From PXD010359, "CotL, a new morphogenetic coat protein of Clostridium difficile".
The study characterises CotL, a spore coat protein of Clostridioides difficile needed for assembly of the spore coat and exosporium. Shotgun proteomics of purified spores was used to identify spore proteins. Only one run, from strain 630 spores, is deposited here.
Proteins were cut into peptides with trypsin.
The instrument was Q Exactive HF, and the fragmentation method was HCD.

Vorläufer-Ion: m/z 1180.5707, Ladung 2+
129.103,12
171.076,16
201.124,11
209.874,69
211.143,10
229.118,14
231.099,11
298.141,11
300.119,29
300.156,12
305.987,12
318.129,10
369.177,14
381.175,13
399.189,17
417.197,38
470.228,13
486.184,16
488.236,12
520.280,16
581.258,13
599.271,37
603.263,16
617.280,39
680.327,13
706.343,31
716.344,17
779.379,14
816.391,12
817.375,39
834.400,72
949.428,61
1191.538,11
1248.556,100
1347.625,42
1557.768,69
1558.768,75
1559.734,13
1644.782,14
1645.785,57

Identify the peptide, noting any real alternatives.
1) ADISTEVSPIVGNQN[+0.9840]QGEEMIK (prob. 0.98)

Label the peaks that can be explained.
129.103 -> y1-H2O, 201.124 -> int. IS, 211.143 -> int. PI, 229.118 -> int. DI, 231.099 -> int. TE, 300.119 -> int. STE-H2O, 300.156 -> b3, 318.129 -> int. STE, 369.177 -> b4-H2O, 417.197 -> int. DIST, 470.228 -> b5-H2O, 488.236 -> b5, 520.280 -> y4, 599.271 -> b6-H2O, 617.280 -> b6, 706.343 -> y6, 716.344 -> b7, 779.379 -> y14++, 816.391 -> y7-H2O, 817.375 -> y7-NH3, 834.400 -> y7, 949.428 -> y8, 1191.538 -> y10, 1248.556 -> y11, 1347.625 -> y12, 1557.768 -> y14, 1558.768 -> y14 isotope, 1644.782 -> y15

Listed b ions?
b3, b5, b6 and b7.

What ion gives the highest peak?
The ion y11 accounts for m/z 1248.556: the last 11 residues (GNQNQGEEMIK), charge 1+.

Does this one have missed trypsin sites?
Zero.